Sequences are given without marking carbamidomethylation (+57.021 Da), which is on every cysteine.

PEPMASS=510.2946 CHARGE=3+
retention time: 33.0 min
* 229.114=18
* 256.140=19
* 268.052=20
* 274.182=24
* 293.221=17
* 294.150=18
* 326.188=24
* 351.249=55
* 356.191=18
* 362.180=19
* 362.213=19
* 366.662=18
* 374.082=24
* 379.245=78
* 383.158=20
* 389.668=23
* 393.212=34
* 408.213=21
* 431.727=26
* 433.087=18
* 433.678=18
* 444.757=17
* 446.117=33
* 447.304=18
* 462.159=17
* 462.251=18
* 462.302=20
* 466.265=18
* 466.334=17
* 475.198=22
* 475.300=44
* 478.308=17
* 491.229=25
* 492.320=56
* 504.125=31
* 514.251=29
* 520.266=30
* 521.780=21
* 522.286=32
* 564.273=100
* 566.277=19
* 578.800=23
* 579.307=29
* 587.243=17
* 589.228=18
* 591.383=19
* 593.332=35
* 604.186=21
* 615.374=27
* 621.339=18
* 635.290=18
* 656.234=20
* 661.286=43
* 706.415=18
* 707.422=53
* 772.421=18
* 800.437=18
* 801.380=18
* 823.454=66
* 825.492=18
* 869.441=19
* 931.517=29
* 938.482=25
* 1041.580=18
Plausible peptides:
1. LKHLVDE[-18.0106]PQNLIK | fair
2. LKHLVD[-18.0106]EPQNLIK | speculative
Localization is not certain.
Peak annotations, taking the likeliest candidate: 351.249 a(3) | 362.213 b(3)-NH3 | 475.300 b(4)-NH3 | 478.308 internal KHLV | 492.320 b(4) | 521.780 b(9) 2+ | 578.800 b(10) 2+ | 579.307 b(10) 2+ M+1 | 615.374 y(5) | 706.415 b(6) | 823.454 y(7) | 938.482 y(8)

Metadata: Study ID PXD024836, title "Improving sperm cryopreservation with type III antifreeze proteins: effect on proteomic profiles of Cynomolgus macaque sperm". Experimental condition: organism: Macaca fascicularis; material: sperm. The proteins had been digested by trypsin. Instrument: timsTOF Pro.